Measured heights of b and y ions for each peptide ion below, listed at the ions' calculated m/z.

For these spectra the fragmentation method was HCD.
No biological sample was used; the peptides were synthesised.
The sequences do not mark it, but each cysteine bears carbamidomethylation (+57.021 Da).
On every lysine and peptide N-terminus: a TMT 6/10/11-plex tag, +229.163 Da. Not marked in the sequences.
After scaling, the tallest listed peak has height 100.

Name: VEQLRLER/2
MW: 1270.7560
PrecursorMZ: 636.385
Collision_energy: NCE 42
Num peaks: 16
175.1190 100 y1
304.1616 7 y2
329.2386 32 b1
407.7483 6 y6^2+
417.2456 15 y3
428.2661 27 b5^2+
458.2812 39 b2
484.8082 4 b6^2+
549.3295 32 b7^2+
573.3467 4 y4
586.3398 41 b3
686.4308 3 y5
699.4238 24 b4
814.4894 9 y6
855.5250 7 b5
943.5320 14 y7

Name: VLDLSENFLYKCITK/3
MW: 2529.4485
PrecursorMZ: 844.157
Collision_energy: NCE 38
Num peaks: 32
329.2386 77 b1
376.2757 44 y1
442.3227 29 b2
477.3234 41 y2
554.3516 22 y5^2+
557.3496 100 b3
590.4075 17 y3
635.8833 27 y6^2+
670.4337 20 b4
692.4254 12 y7^2+
750.4381 39 y4
757.4657 16 b5
765.9595 11 y8^2+
822.9810 12 y9^2+
886.5083 17 b6
887.5023 11 y10^2+
891.0161 16 b11^2+
931.0183 13 y11^2+
971.0314 9 b12^2+
987.5604 26 y12^2+
1000.5513 22 b7
1027.5735 8 b13^2+
1045.0739 11 y13^2+
1078.0973 4 b14^2+
1101.6158 18 y14^2+
1107.6960 12 y5
1147.6196 12 b8
1260.7037 8 b9
1270.7594 10 y6
1383.8434 4 y7
1423.7671 4 b10
1530.9119 1 y8

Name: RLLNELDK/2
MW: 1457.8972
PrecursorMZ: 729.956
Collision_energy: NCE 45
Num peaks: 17
363.7448 1 b4^2+
376.2757 100 y1
386.2713 56 b1
428.2661 4 b5^2+
491.3027 17 y2
499.3554 8 b2
542.3217 2 b7^2+
604.3867 16 y3
612.4395 14 b3
726.4824 15 b4
733.4293 7 y4
847.4723 12 y5
855.5250 29 b5
960.5563 7 y6
968.6090 11 b6
1073.6404 6 y7
1083.6360 62 b7

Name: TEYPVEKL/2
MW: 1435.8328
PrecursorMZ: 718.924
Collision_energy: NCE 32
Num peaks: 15
331.2179 38 b1
407.7654 4 y5^2+
460.2605 100 b2
489.2971 2 y6^2+
489.3598 39 y2
618.4024 18 y3
623.3238 74 b3
653.3764 46 b7^2+
717.4708 6 y4
720.3766 4 b4
814.5236 69 y5
819.4450 10 b5
948.4876 13 b6
977.5869 24 y6
1106.6295 11 y7

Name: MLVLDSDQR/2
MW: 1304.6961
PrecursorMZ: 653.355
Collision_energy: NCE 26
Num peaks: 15
175.1190 5 y1
303.1775 100 y2
361.2107 9 b1
474.2948 9 b2
505.2365 28 y4
573.3632 13 b3
620.2634 2 y5
686.4473 7 b4
733.3475 4 y6
801.4742 34 b5
832.4159 4 y7
888.5062 3 b6
945.5000 7 y8
1003.5331 71 b7
1131.5917 4 b8

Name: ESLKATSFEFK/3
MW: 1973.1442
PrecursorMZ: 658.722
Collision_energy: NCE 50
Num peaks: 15
359.2128 82 b1
376.2757 50 y1
446.2448 100 b2
458.7970 18 b4^2+
494.3156 10 b5^2+
523.3442 40 y2
544.8394 8 b6^2+
559.3289 44 b3
588.3555 11 b7^2+
652.3867 13 y3
661.8896 2 b8^2+
799.4551 9 y4
886.4872 9 y5
916.5868 9 b4
1058.5720 4 y7

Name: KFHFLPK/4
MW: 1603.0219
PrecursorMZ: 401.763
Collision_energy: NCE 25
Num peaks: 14
237.1679 27 y2^2+
291.1900 9 b3^3+
339.8743 2 y6^3+
340.2128 17 b4^3+
367.7519 5 b2^2+
376.2757 11 y1
377.9075 4 b5^3+
435.7736 8 y5^2+
436.2813 100 b3^2+
473.3285 88 y2
509.3078 5 y6^2+
509.8156 61 b4^2+
566.3576 13 b5^2+
586.4125 2 y3

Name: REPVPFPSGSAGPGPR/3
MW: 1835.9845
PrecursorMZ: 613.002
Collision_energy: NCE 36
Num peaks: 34
175.1190 2 y1
193.6393 1 b1^2+
258.1606 10 b2^2+
272.1717 2 y2
306.6870 7 b3^2+
356.2212 21 b4^2+
386.2713 4 b1
404.7476 55 b5^2+
426.2459 4 y4
441.7250 26 y10^2+
478.2818 37 b6^2+
483.2674 7 y5
515.3139 3 b2
526.8082 7 b7^2+
554.3045 5 y6
563.7856 2 y12^2+
570.3242 5 b8^2+
598.8349 4 b9^2+
612.3667 6 b3
641.3365 5 y7
642.3509 6 b10^2+
677.8694 5 b11^2+
698.3580 22 y8
706.3802 15 b12^2+
711.4351 25 b4
783.4173 6 b14^2+
785.3900 42 y9
808.4879 2 b5
831.9437 3 b15^2+
882.4428 100 y10
955.5563 17 b6
1029.5112 13 y11
1126.5640 20 y12
1322.6852 3 y14